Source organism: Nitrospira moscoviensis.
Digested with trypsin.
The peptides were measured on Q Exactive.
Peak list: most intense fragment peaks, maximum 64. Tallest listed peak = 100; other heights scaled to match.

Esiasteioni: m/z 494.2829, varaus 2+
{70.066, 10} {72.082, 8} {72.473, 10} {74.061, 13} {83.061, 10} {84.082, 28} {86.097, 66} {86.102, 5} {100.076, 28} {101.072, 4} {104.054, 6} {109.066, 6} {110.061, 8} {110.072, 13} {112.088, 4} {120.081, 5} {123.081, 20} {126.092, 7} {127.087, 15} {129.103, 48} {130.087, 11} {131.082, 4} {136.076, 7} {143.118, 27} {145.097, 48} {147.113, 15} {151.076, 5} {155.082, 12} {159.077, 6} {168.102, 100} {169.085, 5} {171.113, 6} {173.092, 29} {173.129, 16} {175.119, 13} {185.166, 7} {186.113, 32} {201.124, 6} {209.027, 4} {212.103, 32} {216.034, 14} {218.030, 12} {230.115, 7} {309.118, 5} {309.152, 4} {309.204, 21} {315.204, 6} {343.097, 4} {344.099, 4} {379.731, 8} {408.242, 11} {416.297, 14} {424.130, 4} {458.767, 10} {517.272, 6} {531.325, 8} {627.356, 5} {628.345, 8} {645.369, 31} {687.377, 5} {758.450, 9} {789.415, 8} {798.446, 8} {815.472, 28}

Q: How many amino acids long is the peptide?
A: Its length is 9 residues.

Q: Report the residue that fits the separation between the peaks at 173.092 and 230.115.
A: Observed difference: 57.023. Matching residue: glycine (G). Residue mass: 57.021.

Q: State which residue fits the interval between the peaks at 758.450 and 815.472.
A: Peak-to-peak difference 57.022; matches glycine (G), residue mass 57.021.

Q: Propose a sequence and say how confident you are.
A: ATGLNDRLK
Confidence: 99%

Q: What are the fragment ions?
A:
74.061  T immonium
84.082  K-NH3 immonium
86.097  L/I immonium
112.088  R-NH3 immonium
129.103  y1-H2O
130.087  y1-NH3
145.097  a2
147.113  y1
155.082  b2-H2O
173.092  b2
212.103  b3-H2O
230.115  b3
379.731  y6²⁺
408.242  y7²⁺
416.297  y3
458.767  y8²⁺
531.325  y4
627.356  y5-H2O
628.345  y5-NH3
645.369  y5
758.450  y6
798.446  y7-NH3
815.472  y7